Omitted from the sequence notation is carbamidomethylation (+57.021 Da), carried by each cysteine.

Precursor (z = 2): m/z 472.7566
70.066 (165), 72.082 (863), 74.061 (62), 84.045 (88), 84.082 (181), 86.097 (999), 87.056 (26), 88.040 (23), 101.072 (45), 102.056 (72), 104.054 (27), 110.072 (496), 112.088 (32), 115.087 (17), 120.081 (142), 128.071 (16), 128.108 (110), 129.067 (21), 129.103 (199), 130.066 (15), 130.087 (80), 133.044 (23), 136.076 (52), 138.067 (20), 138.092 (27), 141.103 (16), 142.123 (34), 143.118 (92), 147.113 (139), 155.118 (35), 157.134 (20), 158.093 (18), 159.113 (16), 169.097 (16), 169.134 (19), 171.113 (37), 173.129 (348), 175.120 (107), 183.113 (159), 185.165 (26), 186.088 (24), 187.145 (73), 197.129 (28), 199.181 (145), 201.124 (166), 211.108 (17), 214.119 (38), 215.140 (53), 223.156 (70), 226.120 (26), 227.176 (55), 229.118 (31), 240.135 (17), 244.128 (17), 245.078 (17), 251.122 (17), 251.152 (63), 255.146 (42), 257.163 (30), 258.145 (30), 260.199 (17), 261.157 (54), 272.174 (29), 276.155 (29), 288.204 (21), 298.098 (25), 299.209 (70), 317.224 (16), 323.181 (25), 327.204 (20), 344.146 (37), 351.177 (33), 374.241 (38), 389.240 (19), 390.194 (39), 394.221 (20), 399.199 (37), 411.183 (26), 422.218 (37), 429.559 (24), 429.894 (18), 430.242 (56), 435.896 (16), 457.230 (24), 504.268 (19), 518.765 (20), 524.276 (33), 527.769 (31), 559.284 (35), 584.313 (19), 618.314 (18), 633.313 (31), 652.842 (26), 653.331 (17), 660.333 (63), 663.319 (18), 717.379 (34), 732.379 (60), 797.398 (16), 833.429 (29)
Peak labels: 147.113 is y1+, 260.199 is y2+, 317.224 is y3+, 374.241 is y4+, 618.314 is y6+, 327.204 is b3+, 129.103 is y1-H2O+, 130.087 is y1-NH3+, 74.061 is a1+, 299.209 is a3+, 70.066 is immonium P, 84.045 is immonium E-H2O, 84.082 is immonium K-NH3, 86.097 is immonium L/I, 88.040 is immonium D, 102.056 is immonium E
Proposed peptide: TKPEDGGLK
Conf.: weak, 55%
Other possibilities: -

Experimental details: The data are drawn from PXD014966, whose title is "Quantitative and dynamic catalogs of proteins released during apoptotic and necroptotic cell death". Taxon: Homo sapiens. Conditions of this sample: time: 3 h; method: label-free. For digestion, trypsin was used. Fragmented using HCD.